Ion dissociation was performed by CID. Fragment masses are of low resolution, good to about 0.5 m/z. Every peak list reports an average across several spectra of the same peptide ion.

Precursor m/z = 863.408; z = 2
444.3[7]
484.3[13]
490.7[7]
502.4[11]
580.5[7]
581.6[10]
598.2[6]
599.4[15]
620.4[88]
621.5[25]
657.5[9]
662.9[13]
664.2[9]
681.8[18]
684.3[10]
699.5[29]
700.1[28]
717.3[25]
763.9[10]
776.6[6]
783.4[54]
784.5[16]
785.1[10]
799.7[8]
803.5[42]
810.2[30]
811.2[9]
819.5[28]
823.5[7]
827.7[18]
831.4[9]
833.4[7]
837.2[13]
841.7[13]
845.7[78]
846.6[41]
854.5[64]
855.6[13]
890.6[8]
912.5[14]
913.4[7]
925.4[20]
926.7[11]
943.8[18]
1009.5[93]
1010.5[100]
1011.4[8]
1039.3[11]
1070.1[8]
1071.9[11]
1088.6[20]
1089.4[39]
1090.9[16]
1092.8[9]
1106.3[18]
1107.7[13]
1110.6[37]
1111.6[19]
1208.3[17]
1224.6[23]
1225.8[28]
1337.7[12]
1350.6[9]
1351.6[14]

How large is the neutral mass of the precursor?
That works out to 1724.801 Da: (m/z − 1.00728) × 2.

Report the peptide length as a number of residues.
Residue count: 15.

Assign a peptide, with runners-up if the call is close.
SSVDLNTPEYPFSNR (confident)

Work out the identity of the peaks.
y5 at 620.4, y6 at 783.4, y7 at 912.5, y8 at 1009.5, y9 at 1110.6, y10 at 1224.6, y11 at 1337.7, y13^2+ at 776.6, b5 at 502.4, b7 at 717.3, b12 at 1350.6, b5-18 at 484.3, b6-18 at 598.2, b6-17 at 599.4, b7-18 at 699.5, b9-18 at 925.4, b10-18 at 1088.6, parent-18^2+ at 854.5, y5 isotope at 621.5, y6 isotope at 784.5, y7 isotope at 913.4, y9 isotope at 1111.6

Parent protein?
TRP-like ion channel pkd2 (pkd2, Q09917), residues 631 to 645.

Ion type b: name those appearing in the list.
b5, b7 and b12.

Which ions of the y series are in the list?
y5, y6, y7, y8, y9, y10, y11 and y13.